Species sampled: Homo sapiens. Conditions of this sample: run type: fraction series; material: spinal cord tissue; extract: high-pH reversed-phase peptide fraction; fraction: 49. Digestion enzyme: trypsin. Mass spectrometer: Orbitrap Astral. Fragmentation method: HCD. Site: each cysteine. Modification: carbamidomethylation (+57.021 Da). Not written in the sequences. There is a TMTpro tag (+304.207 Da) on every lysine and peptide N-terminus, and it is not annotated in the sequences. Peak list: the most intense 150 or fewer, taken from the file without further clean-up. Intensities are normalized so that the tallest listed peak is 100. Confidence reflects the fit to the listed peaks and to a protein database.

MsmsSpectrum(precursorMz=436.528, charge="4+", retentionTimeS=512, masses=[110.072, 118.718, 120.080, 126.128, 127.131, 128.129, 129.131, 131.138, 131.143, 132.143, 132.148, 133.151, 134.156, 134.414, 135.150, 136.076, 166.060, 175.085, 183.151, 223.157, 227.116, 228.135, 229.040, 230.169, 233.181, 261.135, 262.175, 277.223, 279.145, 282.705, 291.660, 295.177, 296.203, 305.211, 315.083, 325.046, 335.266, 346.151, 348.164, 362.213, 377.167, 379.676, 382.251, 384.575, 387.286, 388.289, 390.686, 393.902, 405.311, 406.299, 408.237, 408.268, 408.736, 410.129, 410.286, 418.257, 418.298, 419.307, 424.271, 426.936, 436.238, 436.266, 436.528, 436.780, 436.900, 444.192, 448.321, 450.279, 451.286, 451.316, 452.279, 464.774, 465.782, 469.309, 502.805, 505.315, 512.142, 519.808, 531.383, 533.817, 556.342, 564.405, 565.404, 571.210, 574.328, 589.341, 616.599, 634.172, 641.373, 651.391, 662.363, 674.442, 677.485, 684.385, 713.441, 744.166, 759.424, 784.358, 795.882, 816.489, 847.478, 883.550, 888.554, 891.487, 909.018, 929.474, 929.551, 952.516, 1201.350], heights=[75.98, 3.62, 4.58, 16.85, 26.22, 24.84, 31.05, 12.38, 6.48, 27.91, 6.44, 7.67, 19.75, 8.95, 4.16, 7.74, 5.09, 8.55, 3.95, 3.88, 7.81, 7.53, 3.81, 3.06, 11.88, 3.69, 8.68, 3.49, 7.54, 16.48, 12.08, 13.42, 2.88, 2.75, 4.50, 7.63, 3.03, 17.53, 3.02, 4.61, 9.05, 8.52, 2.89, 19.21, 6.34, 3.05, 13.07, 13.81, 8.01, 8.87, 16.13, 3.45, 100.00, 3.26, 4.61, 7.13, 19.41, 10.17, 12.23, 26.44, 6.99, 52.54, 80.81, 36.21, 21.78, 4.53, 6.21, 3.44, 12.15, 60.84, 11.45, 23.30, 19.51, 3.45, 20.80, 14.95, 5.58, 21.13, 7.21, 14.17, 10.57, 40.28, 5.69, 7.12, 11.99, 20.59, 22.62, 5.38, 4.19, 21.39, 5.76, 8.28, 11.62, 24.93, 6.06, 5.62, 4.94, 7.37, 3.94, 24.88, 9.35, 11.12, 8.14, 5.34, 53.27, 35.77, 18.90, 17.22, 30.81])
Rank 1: FHINIHILK [very high, 99%]
Modifications: only the fixed ones; Formula: C71[13C]14H137N17[15N]4O17; Matched intensity: 43%; Protein match: TNF receptor-associated factor 6 (TRAF6, Q9Y4K3); Residues: 172-180; Residues whose order the peaks leave open: I3-N4
Fragment ions:
imm. H	110.072
imm. F	120.080
tag reporter	126.128
tag reporter	127.131
tag reporter	128.129
tag reporter	129.131
tag reporter	131.138
tag reporter	131.143
tag reporter	132.143
tag reporter	132.148
tag reporter	133.151
tag reporter	134.156
tag reporter	135.150
y2 2+	282.705
b2 2+	295.177
tag ion	305.211
b7 3+	393.902
b4 2+	408.736
prec 4+	436.528
prec 4+ 13C	436.780
y1	451.316
b1	452.279
y2	564.405
y2 13C	565.404
b2	589.341
y3	677.485
b5	929.551